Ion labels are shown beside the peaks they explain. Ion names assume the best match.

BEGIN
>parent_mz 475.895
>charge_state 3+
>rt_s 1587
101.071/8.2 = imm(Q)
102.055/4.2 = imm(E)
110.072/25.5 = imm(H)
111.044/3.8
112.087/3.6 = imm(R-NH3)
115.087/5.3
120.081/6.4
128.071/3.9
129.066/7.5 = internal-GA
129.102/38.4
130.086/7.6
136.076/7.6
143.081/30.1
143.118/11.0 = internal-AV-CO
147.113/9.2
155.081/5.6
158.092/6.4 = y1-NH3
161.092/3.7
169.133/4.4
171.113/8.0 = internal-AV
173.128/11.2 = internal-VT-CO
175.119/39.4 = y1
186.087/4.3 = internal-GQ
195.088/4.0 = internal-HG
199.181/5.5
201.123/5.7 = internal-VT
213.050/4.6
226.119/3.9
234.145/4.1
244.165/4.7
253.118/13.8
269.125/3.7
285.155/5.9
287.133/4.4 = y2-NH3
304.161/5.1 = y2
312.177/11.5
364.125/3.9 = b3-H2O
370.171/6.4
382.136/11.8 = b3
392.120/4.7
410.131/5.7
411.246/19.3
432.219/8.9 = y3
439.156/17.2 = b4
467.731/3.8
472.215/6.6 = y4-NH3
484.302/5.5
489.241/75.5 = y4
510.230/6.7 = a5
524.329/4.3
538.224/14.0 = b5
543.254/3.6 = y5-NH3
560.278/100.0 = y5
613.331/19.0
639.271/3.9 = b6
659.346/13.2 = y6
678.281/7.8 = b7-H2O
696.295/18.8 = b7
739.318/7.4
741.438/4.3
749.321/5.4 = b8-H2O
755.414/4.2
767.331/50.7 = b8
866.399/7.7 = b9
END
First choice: DEHGVTGAVAGQER
Reliability: 99%
PTMs: none
Chemical formula: C57H92N20O23
Calculated mass: 1424.6644 Da
Explained intensity: 65%
Cleavages seen: 11 of 13
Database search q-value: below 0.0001
Protein match: Zinc finger 30C (zf30C, O44122)
Organism: Drosophila melanogaster
Neutral mass: 1424.663 Da
Order not fixed by the main ion series: D1-H3

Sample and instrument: The sample was sourced from Drosophila melanogaster. Peptides were produced with trypsin as the protease. MS/MS on Q Exactive, fragmentation by HCD.